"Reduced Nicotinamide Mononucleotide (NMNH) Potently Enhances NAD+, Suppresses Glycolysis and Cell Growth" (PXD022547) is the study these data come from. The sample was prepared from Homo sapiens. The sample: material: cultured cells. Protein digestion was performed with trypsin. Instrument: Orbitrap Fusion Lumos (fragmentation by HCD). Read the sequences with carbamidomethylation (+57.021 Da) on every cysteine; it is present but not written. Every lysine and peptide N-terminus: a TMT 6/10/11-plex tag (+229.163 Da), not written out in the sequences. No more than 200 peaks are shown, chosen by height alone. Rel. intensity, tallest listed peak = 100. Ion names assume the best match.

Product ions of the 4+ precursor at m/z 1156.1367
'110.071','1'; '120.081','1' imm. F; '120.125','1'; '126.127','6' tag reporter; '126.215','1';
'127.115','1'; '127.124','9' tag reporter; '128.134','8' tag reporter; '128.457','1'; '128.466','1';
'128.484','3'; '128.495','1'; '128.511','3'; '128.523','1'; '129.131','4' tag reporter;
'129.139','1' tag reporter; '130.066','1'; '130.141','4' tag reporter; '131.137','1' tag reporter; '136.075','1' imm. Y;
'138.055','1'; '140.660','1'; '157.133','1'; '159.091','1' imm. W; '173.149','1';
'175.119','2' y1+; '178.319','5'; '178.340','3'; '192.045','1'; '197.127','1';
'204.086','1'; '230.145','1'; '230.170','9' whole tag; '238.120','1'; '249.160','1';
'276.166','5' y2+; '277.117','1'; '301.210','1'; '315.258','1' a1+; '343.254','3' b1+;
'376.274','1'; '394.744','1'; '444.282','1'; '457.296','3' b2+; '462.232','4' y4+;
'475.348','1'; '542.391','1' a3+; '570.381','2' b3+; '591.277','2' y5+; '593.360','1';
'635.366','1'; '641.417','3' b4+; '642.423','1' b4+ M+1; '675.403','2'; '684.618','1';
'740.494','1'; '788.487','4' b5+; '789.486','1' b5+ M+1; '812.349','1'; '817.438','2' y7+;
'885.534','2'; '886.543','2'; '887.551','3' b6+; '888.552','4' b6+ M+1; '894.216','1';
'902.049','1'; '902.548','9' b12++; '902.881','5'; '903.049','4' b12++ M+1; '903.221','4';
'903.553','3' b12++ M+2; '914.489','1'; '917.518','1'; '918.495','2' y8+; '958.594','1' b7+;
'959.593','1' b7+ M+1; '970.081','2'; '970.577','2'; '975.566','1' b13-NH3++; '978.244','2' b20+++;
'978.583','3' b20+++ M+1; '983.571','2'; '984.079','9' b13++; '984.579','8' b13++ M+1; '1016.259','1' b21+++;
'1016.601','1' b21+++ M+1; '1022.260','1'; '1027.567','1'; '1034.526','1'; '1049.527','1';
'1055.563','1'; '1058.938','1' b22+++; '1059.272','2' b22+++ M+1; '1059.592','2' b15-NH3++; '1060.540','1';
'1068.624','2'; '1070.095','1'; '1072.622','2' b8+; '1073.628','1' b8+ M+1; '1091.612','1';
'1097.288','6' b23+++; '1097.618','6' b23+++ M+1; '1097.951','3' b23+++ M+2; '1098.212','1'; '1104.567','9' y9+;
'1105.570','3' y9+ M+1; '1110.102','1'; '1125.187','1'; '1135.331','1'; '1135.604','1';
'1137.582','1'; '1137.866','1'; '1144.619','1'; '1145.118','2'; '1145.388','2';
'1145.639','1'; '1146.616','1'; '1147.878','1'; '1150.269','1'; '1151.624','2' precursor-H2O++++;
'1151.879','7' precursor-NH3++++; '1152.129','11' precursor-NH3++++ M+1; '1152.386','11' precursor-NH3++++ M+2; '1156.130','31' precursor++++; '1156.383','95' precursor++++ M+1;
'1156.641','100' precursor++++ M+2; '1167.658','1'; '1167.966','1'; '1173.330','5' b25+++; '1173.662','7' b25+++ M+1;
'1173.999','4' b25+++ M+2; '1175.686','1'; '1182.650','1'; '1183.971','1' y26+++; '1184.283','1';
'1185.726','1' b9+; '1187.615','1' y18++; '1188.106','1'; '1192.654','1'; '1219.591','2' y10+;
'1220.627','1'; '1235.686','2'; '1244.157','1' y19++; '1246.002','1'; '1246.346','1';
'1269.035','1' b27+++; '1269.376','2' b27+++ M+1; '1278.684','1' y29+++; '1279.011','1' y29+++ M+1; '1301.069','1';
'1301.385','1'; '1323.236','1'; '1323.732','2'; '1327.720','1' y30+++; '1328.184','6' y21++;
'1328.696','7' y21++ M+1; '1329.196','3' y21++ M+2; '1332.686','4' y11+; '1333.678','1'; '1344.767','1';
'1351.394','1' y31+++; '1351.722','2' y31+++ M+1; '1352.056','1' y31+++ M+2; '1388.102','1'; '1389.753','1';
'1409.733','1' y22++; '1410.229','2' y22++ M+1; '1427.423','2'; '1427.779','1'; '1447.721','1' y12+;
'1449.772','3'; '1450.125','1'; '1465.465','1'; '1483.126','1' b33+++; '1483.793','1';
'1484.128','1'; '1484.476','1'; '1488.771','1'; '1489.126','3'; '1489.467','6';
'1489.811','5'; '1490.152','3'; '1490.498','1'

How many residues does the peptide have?
Peptide length = 34 residues.

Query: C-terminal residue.
Arginine, i.e. R.

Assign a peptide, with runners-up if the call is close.
LNLAFVANLFNKYPALTKPENQDIDWTLLEGETR, 99%

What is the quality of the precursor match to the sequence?
The deviation from the calculated m/z of 1156.1373 is -0.5 ppm.

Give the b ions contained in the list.
b1, b2, b3, b4, b5, b6, b7, b8, b9, b12, b13, b20, b21, b22, b23, b25, b27 and b33.